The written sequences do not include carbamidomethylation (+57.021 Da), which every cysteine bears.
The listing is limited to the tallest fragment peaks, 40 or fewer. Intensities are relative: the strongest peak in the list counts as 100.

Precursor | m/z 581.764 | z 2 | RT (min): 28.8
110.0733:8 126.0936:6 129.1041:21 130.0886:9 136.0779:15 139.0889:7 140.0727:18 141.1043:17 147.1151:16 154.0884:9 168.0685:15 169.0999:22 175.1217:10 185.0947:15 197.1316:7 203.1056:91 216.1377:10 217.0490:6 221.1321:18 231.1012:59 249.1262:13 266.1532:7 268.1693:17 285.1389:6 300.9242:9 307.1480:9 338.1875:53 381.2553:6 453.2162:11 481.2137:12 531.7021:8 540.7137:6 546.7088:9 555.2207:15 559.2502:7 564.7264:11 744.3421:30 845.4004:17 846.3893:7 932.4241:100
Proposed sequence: TESTYQDYR - firm, 99%
Modified residues: none
Theoretical neutral mass: 1161.4938 Da
Explained intensity: 50%
Backbone bonds with an ion: 5 of 8
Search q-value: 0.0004
Precursor neutral mass: 1161.513 Da
Order not fixed by the main ion series: T1-E2, S3-T4, Y5-Q6
Fragment ions: 932.4241 [y7] | 203.1056 [a2] | 231.1012 [b2] | 338.1875 [y2] | 744.3421 [y5] | 136.0779 [Imm-Y] | 453.2162 [y3] | 175.1217 [y1]

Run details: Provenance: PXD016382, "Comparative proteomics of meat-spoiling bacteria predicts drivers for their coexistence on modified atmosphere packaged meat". Cleavage enzyme: trypsin. Spectra were recorded on Q Exactive HF-X using HCD fragmentation.